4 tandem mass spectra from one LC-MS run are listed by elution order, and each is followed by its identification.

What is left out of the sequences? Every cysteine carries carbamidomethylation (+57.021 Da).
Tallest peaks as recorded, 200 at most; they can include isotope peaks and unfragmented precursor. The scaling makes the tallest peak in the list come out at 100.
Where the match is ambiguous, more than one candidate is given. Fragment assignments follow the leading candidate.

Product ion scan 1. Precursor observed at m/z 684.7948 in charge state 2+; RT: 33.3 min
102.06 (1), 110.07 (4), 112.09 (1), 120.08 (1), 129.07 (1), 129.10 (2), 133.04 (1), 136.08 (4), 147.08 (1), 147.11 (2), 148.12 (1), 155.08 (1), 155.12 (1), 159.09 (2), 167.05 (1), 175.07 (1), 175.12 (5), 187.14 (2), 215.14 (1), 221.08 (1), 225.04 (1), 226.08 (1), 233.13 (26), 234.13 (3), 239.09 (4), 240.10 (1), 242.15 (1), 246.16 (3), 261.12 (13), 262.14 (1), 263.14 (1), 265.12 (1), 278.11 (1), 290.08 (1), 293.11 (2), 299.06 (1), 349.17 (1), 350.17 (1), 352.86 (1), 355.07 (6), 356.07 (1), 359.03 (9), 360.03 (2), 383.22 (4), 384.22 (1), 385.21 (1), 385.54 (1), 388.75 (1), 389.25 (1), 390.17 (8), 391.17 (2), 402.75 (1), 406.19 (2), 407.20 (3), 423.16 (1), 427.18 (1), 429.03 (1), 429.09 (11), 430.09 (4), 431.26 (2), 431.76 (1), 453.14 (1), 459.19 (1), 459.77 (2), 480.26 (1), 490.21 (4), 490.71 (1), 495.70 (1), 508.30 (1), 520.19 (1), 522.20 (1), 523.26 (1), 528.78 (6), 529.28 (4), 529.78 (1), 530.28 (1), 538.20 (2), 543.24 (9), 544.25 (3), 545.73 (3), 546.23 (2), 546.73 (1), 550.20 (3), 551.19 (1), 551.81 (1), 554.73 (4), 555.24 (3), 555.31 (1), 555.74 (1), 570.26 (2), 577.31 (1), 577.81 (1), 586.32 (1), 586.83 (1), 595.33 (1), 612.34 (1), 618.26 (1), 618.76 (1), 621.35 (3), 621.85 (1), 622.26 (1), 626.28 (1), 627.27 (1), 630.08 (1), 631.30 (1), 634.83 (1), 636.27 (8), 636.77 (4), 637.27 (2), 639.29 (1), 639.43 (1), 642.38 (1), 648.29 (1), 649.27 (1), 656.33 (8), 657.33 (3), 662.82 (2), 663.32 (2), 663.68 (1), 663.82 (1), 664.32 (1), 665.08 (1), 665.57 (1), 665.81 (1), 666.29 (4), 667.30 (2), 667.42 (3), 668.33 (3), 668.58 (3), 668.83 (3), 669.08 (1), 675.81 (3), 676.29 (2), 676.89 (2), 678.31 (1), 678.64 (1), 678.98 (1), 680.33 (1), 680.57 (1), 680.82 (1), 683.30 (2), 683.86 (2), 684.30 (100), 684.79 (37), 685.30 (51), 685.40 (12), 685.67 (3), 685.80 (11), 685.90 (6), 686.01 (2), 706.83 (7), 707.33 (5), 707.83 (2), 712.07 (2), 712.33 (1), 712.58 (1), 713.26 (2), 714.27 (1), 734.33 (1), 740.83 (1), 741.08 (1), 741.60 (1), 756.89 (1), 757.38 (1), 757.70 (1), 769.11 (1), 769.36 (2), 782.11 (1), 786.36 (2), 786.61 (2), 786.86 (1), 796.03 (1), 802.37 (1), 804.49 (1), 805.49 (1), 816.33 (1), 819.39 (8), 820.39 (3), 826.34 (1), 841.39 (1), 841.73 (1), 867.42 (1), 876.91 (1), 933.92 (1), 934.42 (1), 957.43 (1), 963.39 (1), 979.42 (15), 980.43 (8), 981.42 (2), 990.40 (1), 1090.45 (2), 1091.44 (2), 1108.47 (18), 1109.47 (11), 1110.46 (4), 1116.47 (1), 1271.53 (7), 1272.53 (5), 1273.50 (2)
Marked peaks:
y1	175.12
y2	246.16
y3	383.22
y4	543.24
y5	656.33
y6	819.39
y7	979.42
y7++	490.21
y8	1108.47
y8++	554.73
y9	1271.53
y9++	636.27
b2	261.12
b3	390.17
b4	550.20
b5	713.26
b6	826.34
y6-NH3	802.37
y8-H2O	1090.45
y8-H2O++	545.73
a2	233.13
a4	522.20
precursor++	684.79
internal YE-CO	265.12
internal EC	290.08
internal YE	293.11
internal YEC	453.14
immonium E	102.06
immonium H	110.07
immonium R-NH3	112.09
immonium C(cam)	133.04
immonium Y	136.08
a2 M+1	234.13
y3 M+1	384.22
b3 M+1	391.17
y7++ M+1	490.71
y4 M+1	544.25
y8-H2O++ M+1	546.23
y8-H2O++ M+2	546.73
b4 M+1	551.19
y8++ M+1	555.24
y8++ M+2	555.74
y9++ M+1	636.77
y9++ M+2	637.27
y5 M+1	657.33
precursor++ M+1	685.30
precursor++ M+2	685.80
b5 M+1	714.27
y6 M+1	820.39
y7 M+1	980.43
y8-H2O M+1	1091.44
y8 M+1	1109.47
y8 M+2	1110.46
y9 M+1	1272.53
Sequences that fit:
* PYECYICHAR (99%)
Formula: C59H85N17O17S2
Calculated monoisotopic mass: 1367.5751 Da
Species: Homo sapiens

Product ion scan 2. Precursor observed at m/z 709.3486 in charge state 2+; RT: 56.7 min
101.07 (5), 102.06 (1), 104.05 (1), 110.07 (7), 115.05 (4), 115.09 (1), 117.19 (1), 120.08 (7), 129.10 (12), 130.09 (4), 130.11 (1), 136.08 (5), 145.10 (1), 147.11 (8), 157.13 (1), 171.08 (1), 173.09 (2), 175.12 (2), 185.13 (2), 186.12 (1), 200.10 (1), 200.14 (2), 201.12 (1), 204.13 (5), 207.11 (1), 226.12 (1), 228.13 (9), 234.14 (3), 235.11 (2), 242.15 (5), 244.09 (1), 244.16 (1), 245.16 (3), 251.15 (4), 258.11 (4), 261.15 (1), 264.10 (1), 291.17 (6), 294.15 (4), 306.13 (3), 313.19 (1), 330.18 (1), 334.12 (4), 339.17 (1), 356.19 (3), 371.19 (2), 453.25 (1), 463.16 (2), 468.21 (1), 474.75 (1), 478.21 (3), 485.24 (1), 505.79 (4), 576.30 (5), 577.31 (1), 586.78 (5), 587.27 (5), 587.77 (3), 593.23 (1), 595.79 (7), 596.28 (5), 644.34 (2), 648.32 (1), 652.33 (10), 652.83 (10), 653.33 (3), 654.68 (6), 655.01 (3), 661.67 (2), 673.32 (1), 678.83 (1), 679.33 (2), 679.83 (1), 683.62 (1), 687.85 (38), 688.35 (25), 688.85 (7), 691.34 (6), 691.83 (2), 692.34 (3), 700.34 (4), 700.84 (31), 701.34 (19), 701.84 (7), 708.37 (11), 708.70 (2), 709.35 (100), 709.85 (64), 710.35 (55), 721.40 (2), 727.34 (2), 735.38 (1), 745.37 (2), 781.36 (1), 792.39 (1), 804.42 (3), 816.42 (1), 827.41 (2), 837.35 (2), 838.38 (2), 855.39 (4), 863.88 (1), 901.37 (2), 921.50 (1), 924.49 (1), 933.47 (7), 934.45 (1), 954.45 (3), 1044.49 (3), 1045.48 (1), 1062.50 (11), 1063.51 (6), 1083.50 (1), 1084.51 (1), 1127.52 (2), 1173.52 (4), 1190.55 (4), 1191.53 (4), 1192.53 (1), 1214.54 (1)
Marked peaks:
y1	147.11
y2	204.13
y3	291.17
y5	576.30
y6	691.34
y7	804.42
y8	933.47
y9	1062.50
y10	1190.55
y10++	595.79
y11++	652.33
b1	115.05
b2	228.13
b3	356.19
b4	485.24
b9	1127.52
b10	1214.54
y1-H2O	129.10
y1-NH3	130.09
y2-H2O	186.12
y6-H2O	673.32
y9-H2O	1044.49
y10-NH3	1173.52
y10-H2O++	586.78
y10-NH3++	587.27
b3-NH3	339.17
b4-NH3	468.21
a2	200.14
precursor-H2O++	700.34
precursor-NH3++	700.84
precursor++	709.35
internal LQ	242.15
internal QE	258.11
internal LQE	371.19
immonium Q	101.07
immonium E	102.06
y1-H2O M+1	130.11
y5 M+1	577.31
y10-NH3++ M+1	587.77
y10++ M+1	596.28
y6 M+1	692.34
precursor-NH3++ M+1	701.34
precursor-NH3++ M+2	701.84
precursor++ M+1	709.85
precursor++ M+2	710.35
y9 M+1	1063.51
Sequences that fit:
* [Carbamyl]-ALQEEIDRESGK (99%)
Formula: C57H96N18O24
Calculated monoisotopic mass: 1416.6845 Da
Species: Homo sapiens

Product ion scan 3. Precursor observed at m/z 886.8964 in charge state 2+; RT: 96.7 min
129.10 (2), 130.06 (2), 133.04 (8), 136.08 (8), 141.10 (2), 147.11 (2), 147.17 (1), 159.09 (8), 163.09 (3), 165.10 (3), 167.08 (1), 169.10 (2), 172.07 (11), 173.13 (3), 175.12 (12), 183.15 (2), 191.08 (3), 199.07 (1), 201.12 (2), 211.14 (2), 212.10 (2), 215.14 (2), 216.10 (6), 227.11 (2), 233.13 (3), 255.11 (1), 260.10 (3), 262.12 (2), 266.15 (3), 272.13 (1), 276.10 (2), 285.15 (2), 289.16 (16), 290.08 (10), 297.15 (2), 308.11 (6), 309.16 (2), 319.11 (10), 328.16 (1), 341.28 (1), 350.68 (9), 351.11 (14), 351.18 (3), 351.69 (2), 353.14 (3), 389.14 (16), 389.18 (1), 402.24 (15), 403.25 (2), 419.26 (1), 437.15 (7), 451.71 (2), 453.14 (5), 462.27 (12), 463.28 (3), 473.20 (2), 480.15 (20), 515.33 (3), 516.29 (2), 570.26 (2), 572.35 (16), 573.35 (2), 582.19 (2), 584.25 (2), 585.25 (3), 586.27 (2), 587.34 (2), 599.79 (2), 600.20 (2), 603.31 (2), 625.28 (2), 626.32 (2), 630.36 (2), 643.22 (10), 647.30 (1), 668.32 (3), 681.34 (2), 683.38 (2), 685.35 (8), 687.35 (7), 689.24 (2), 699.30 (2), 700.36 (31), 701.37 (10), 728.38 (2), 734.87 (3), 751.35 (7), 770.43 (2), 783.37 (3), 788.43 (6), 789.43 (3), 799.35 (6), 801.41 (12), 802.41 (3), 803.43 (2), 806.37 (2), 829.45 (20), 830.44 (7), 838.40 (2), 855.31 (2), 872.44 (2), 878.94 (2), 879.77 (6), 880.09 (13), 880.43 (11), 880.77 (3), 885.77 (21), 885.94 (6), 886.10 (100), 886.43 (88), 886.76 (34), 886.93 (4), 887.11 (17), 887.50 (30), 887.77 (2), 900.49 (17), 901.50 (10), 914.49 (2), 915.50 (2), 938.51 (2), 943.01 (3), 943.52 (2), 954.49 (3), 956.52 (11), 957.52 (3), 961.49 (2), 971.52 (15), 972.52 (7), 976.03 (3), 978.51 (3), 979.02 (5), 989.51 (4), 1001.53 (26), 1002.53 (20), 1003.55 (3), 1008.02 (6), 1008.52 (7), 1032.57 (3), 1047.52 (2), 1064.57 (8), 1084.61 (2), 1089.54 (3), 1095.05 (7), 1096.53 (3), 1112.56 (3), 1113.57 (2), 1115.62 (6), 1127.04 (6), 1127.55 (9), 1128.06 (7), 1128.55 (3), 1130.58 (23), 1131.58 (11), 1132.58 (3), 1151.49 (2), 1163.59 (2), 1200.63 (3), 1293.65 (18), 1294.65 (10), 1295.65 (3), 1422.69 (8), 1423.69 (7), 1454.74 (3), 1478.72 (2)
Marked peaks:
y1	175.12
y2	289.16
y3	402.24
y4	515.33
y5	572.35
y7	829.45
y8	900.49
y9	1001.53
y10	1130.58
y11	1293.65
y12	1422.69
b1	191.08
b2	351.11
b3	480.15
b4	643.22
y2-NH3	272.13
y6-NH3	683.38
a1	163.09
internal CEY	453.14
internal CEYE	582.19
immonium C(cam)	133.04
immonium Y	136.08
y3 M+1	403.25
y5 M+1	573.35
y8 M+1	901.50
y9 M+1	1002.53
y9 M+2	1003.55
y10 M+1	1131.58
y10 M+2	1132.58
y11 M+1	1294.65
y11 M+2	1295.65
y12 M+1	1423.69
Sequences that fit:
* [Carbamyl]-FCEYETAEQGLLNR (99%)
Formula: C75H113N21O27S
Calculated monoisotopic mass: 1771.7835 Da

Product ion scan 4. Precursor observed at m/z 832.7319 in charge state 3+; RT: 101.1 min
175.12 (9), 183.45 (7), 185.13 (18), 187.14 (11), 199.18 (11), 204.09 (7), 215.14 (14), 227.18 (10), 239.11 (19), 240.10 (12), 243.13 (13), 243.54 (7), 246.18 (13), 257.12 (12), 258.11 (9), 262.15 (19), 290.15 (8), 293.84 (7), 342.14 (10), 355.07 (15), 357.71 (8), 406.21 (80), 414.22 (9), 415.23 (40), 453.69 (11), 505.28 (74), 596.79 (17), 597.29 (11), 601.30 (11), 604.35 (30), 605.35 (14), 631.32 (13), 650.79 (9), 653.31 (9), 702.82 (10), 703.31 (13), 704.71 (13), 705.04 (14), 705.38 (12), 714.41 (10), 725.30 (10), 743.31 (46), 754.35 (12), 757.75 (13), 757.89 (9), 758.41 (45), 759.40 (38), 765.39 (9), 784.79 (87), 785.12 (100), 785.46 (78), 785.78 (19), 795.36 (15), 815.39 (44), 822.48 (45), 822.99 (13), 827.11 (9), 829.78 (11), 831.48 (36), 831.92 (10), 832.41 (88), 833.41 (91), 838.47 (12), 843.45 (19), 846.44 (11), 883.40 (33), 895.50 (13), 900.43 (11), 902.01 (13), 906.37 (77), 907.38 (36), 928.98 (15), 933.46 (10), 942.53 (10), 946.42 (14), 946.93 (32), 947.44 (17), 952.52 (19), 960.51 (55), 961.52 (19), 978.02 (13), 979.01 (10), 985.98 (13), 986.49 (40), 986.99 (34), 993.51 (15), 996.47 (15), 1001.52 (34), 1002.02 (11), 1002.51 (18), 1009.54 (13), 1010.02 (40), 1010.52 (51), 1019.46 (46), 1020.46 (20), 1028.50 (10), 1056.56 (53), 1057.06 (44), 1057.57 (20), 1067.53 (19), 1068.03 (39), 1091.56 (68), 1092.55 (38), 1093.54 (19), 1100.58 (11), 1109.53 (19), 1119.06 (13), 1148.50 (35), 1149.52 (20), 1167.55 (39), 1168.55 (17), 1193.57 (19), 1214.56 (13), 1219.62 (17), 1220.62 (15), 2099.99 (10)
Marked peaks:
y2	246.18
y3	406.21
y4	505.28
y5	604.35
y8	960.51
y9	1091.56
y10	1219.62
b2	239.11
b7	743.31
b8	906.37
b8++	453.69
b9	1019.46
b10	1148.50
b12++	702.82
b16++	946.42
y10-H2O++	601.30
b7-H2O	725.30
y5 M+1	605.35
b8 M+1	907.38
b16++ M+1	946.93
y8 M+1	961.52
b9 M+1	1020.46
y10 M+1	1220.62
Sequences that fit:
* THQMSSAYLEQQMENLVVCVK as its M+1 isotope (90%)
Formula: C105H171N29O35S3
Calculated monoisotopic mass: 2494.1655 Da
Species: Homo sapiens

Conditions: Sample: Homo sapiens. The sample: strain: U2OS; treatment: hydroxyurea; time: 2 h; extract: His10-SUMO-2 conjugate purification (denaturing). Cleaved with trypsin. Fragmented by HCD.